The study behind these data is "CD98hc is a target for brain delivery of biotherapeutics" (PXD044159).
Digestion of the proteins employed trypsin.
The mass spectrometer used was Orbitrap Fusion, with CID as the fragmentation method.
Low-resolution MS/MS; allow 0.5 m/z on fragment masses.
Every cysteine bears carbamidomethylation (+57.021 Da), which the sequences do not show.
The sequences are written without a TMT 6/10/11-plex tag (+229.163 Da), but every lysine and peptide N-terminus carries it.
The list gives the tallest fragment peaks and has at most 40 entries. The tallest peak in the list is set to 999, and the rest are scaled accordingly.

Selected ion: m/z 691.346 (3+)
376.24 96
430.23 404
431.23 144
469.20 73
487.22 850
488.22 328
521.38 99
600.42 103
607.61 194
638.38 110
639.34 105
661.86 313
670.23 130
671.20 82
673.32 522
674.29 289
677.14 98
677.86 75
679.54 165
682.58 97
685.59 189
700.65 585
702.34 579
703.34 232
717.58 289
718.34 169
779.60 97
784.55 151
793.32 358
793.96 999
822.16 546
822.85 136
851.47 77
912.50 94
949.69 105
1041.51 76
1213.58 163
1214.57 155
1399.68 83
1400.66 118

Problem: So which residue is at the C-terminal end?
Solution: R = arginine.

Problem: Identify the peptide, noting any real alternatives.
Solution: EETLPLEDGWWGPGTR
Match confidence: firm

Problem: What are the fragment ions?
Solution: {"y4": 430.23, "y5": 487.22, "y6": 673.32, "b4": 702.34, "b6": 912.50, "b7": 1041.51, "b7^2": 521.38, "b9": 1213.58, "b9^2": 607.61, "b10": 1399.68, "b10^2": 700.65, "b12^2": 822.16, "b15^2": 949.69, "y5-H2O": 469.20, "b11-H2O^2 or y14-NH3^2": 784.55, "b11^2 or y14^2": 793.32, "y4 13C": 431.23, "y6 13C": 674.29, "b4 13C": 703.34, "b9 13C": 1214.57}

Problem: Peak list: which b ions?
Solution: b4, b6, b7, b9, b10, b12 and b15.

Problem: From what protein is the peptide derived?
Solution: Epoxide hydrolase 1 (EPHX1, P07099), residues 24 to 39.

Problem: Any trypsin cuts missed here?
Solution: None.